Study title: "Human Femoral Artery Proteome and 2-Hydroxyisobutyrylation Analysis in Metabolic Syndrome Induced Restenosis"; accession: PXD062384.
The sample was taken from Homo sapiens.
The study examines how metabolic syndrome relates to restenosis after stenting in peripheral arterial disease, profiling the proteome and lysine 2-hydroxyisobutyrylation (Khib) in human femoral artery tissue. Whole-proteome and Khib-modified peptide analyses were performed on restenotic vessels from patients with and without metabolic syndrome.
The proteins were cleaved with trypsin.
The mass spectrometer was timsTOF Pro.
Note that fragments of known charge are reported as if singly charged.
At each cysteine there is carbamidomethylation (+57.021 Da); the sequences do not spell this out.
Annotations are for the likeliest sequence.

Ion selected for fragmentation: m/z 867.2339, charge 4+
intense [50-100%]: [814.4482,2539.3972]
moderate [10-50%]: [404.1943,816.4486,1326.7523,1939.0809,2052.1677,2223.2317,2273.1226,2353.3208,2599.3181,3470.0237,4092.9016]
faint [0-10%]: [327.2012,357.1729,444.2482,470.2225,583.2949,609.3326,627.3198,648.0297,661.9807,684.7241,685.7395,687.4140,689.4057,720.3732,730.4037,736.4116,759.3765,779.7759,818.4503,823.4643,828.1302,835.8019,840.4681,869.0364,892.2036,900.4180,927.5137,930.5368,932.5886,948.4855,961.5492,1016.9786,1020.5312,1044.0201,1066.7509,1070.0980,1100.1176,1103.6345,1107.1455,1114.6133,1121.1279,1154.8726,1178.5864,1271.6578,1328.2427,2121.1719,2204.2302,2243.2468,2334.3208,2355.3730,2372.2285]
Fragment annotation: {"y3 +PCK": 404.1943, "y7": 814.4482, "b8": 823.4643, "b17³⁺": 609.3326, "b18 +I": 1939.0809, "b19 +L": 2052.1677, "b19³⁺": 684.7241, "b20²⁺ +S": 1070.0980, "b22 +TI": 2353.3208, "b23³⁺ +E": 828.1302, "b24 +G": 2539.3972, "b25²⁺ +I": 1326.7523, "b16-H2O²⁺": 840.4681, "b20-H2O": 2121.1719, "b21-NH3": 2223.2317}
Suggested sequence: TTSVVVHVLPTIQHGQQILSTIEGIPVTLPCK (strong)
Theoretical neutral mass: 3464.9065 Da | Stretches of unproven order: T1-V8, L9-Q17, T21-I22, P26-L29, P30-K32